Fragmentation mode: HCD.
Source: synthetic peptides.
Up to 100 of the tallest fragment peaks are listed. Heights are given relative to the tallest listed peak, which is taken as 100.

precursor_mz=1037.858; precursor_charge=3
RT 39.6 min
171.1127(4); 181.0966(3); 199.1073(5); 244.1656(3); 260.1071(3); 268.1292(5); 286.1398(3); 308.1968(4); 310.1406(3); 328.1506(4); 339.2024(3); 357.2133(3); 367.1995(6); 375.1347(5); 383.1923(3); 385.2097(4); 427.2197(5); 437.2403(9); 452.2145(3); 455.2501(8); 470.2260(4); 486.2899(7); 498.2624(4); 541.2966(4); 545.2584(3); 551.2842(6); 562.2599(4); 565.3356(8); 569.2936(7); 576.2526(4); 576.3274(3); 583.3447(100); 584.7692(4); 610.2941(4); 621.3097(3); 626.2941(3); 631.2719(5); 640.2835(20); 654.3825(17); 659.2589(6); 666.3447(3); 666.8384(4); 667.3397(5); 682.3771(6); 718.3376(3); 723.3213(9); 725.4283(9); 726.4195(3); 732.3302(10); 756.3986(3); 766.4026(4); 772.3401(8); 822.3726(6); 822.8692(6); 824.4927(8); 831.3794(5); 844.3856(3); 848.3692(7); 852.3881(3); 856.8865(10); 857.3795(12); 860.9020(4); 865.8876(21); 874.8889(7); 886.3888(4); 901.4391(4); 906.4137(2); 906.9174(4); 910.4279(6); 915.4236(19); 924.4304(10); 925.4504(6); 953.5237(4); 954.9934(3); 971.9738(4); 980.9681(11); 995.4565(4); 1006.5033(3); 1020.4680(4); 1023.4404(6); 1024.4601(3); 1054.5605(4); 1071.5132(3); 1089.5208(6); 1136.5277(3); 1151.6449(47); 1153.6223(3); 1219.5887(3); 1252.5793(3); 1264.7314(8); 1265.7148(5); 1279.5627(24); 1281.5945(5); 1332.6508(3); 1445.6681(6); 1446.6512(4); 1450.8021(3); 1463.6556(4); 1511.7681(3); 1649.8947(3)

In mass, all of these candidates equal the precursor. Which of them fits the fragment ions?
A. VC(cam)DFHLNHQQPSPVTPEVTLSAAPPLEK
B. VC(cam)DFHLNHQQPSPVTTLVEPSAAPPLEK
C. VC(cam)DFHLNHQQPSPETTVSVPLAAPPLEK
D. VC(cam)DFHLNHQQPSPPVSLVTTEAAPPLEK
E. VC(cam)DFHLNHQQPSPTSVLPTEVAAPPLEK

The answer is E. Matched b and y ion counts: 15 for A, 16 for B, 15 for C, 15 for D and 26 for E.

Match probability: 99%
Interpreted peaks: 171.1127 internal-VA; 181.0966 internal-PT-H2O; 199.1073 internal-PT; 260.1071 b2; 268.1292 internal-SPT-H2O; 286.1398 internal-SPT; 308.1968 internal-PPL; 310.1406 internal-PTE-H2O; 328.1506 internal-PTE; 339.2024 internal-VAAP; 375.1347 b3; 383.1923 internal-PSPT; 385.2097 internal-PTSV; 427.2197 internal-PTEV; 437.2403 internal-PPLE; 470.2260 internal-PSPTS; 486.2899 y4; 565.3356 y5-H2O; 569.2936 internal-PSPTSV; 576.2526 b9++; 576.3274 y11++; 583.3447 y5; 631.2719 b10-H2O++; 640.2835 b10++; 654.3825 y6; 659.2589 b5; 723.3213 b12-H2O++; 725.4283 y7; 732.3302 b12++; 772.3401 b6; 822.3726 b14-H2O++; 822.8692 b14-NH3++; 824.4927 y8; 831.3794 b14++; 865.8876 b15-H2O++; 874.8889 b15++; 886.3888 b7; 915.4236 b16-H2O++; 924.4304 b16++; 953.5237 y9; 971.9738 b17-H2O++; 980.9681 b17++; 995.4565 a8; 1023.4404 b8; 1054.5605 y10; 1071.5132 b19-NH3++; 1151.6449 y11; 1264.7314 y12; 1279.5627 b10; 1450.8021 y14; 1463.6556 b12